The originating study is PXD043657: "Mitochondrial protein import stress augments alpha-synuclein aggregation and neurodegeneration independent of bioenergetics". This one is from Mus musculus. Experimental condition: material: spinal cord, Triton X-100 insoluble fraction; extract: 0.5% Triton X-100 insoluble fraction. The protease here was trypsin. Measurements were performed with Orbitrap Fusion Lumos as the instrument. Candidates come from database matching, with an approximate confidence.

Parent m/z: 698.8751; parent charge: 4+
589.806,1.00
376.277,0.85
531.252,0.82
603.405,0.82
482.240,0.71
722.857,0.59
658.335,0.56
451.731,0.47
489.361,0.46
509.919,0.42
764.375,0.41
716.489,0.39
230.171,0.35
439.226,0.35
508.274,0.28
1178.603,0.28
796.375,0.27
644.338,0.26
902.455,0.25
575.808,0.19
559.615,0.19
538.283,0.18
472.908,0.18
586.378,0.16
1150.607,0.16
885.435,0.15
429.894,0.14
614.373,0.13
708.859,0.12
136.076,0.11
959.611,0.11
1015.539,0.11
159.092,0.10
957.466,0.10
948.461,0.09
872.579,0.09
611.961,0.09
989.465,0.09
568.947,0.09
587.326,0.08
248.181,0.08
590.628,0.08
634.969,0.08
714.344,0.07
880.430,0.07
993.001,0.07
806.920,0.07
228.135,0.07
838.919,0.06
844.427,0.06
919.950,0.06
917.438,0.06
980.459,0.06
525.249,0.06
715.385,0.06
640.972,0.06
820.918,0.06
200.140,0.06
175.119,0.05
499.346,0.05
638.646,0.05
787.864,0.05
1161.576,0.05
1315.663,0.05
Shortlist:
1) (tmt)-TREGNDLYHEM(ox)IESGVINLK(tmt), 99%
Elemental formula: C115[13C]8H200N30[15N]2O39S | Monoisotopic mass: 2791.4580 Da | Intensity explained: 74% | Backbone bonds with an ion: 14 of 19 | Measured neutral mass: 2791.471 Da
Peak annotations:
589.806,1.00 <b8++>
376.277,0.85 <y1>
531.252,0.82 <b11+++>
603.405,0.82 <y3>
482.240,0.71 <b10+++>
722.857,0.59 <b10++>
658.335,0.56 <b9++>
451.731,0.47 <b6++>
489.361,0.46 <y2>
509.919,0.42 <unknown>
764.375,0.41 <unknown>
716.489,0.39 <y4>
230.171,0.35 <whole tag>
439.226,0.35 <b9+++>
508.274,0.28 <b7++>
1178.603,0.28 <b8>
796.375,0.27 <b11++>
644.338,0.26 <unknown>
902.455,0.25 <b6>
575.808,0.19 <unknown>
559.615,0.19 <unknown>
538.283,0.18 <unknown>
472.908,0.18 <unknown>
586.378,0.16 <y3-NH3>
1150.607,0.16 <a8>
885.435,0.15 <b6-NH3>
429.894,0.14 <unknown>
614.373,0.13 <unknown>
708.859,0.12 <unknown>
136.076,0.11 <imm Y>
959.611,0.11 <y7>
1015.539,0.11 <b7>
159.092,0.10 <unknown>
957.466,0.10 <unknown>
948.461,0.09 <unknown>
872.579,0.09 <y6>
611.961,0.09 <b13+++>
989.465,0.09 <b15++>
568.947,0.09 <b12+++>
587.326,0.08 <unknown>
248.181,0.08 <unknown>
590.628,0.08 <unknown>
634.969,0.08 <unknown>
714.344,0.07 <b10-NH3++>
880.430,0.07 <unknown>
993.001,0.07 <unknown>
806.920,0.07 <unknown>
228.135,0.07 <internal-IN>
838.919,0.06 <unknown>
844.427,0.06 <unknown>
919.950,0.06 <unknown>
917.438,0.06 <b13++>
980.459,0.06 <b15-H2O++>
525.249,0.06 <unknown>
715.385,0.06 <unknown>
640.972,0.06 <b14+++>
820.918,0.06 <unknown>
200.140,0.06 <internal-IN-CO>
175.119,0.05 <unknown>
499.346,0.05 <unknown>
638.646,0.05 <unknown>
787.864,0.05 <b11-NH3++>
1161.576,0.05 <b8-NH3>
1315.663,0.05 <b9>